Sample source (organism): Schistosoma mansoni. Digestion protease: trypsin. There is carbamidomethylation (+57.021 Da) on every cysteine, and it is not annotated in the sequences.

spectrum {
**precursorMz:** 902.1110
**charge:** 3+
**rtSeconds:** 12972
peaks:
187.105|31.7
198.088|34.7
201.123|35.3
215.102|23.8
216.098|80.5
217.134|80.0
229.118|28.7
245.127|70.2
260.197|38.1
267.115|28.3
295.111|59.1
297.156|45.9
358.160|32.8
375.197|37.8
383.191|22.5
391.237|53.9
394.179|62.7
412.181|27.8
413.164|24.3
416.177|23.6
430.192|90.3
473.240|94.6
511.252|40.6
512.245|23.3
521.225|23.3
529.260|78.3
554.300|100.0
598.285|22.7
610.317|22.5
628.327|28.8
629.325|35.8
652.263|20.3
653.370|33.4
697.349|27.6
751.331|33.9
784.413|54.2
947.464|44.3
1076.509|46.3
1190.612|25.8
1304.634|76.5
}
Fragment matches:
198.088: b2-H2O+
201.123: int TV
215.102: int VD
216.098: b2+
217.134: int PF-CO
229.118: int ID
245.127: int PF
260.197: y2+
267.115: int YM-CO
295.111: int YM
297.156: b3-H2O+
358.160: int DLE
391.237: y3+
394.179: int YMV
412.181: b4-H2O+
413.164: b4-NH3+
416.177: int SVND
430.192: b4+
473.240: int DPFI
511.252: b5-H2O+
521.225: int DLEY
529.260: b5+
554.300: y4+
610.317: b6-H2O+
628.327: b6+
653.370: y5+
697.349: b7-H2O+
784.413: y6+
947.464: y7+
1076.509: y8+
1304.634: y10+
Plausible peptides: {"NTVDVVSVNDPFIDLEYMVYMIK": "very strong"}
Formula: C123H190N26O38S2 | Theoretical neutral mass: 2703.3176 Da | Backbone bonds with an ion: 12 of 22 | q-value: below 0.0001 | Residues whose order the peaks leave open: N1-T2, V3-D4, S7-I13, D14-L15, I22-K23